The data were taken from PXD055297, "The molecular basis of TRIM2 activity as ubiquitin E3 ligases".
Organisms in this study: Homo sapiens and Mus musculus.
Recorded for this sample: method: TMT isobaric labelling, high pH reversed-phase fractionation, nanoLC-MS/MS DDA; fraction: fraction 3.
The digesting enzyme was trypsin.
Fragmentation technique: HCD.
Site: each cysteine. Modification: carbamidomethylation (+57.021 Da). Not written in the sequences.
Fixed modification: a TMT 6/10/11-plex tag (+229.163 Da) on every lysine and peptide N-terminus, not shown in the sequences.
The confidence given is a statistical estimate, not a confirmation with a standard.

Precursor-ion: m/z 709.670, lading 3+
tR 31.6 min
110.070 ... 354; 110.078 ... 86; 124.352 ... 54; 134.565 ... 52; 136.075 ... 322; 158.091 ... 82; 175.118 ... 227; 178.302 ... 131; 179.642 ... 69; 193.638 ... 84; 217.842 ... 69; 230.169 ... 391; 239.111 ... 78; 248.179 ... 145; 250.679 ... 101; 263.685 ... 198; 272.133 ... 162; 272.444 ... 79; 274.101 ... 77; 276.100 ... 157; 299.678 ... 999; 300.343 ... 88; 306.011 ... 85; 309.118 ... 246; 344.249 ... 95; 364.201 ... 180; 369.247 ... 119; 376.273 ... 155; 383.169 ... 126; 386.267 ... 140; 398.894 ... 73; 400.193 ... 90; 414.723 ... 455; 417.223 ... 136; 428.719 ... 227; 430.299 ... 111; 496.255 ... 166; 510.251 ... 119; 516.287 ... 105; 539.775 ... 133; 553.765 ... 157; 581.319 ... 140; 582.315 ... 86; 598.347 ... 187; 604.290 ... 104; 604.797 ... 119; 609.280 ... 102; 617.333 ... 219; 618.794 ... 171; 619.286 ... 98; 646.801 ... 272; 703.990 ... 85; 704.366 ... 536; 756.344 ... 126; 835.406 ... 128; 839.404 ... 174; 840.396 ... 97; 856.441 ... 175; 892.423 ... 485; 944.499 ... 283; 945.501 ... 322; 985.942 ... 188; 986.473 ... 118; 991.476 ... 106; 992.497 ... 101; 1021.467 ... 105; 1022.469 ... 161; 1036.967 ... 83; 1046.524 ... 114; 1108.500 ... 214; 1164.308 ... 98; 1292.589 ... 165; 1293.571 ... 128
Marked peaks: 175.118 y1+ +R, 417.223 y3+ +QN, 516.287 y4+ +V, 617.333 y5+ +T, 704.366 y6+ +S, 835.406 y7+ +M, 892.423 y8+ +G, 1021.467 y9+ +E, 1108.500 y10+ +S, 386.267 b1+ +R, 193.638 b1++, 598.347 b3+ +PD, 299.678 b3++, 364.201 b4++ +E, 428.719 b5++ +E, 510.251 b6++ +Y, 553.765 b7++ +S, 1292.589 b9+ +EG, 646.801 b9++, 158.091 y1-NH3+, 272.133 y2-NH3+, 400.193 y3-NH3+, 581.319 b3-NH3+, 839.404 b5-NH3+, 609.280 b8-H2O++, 703.990 precursor-NH3+++, 274.101 int. SEG, 276.100 int. GMS, 136.075 Y immonium, 230.169 intact tag
Putative IDs:
1. RPDEEYSEGMSTVQNR [high]
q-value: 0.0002; From protein: Zinc finger protein 654 (Znf654, Q9DAU9); Residues: 417-432; Organism: Mus musculus; Neutral mass: 2125.988 Da; Order taken from the database: P2-D3, Q14-N15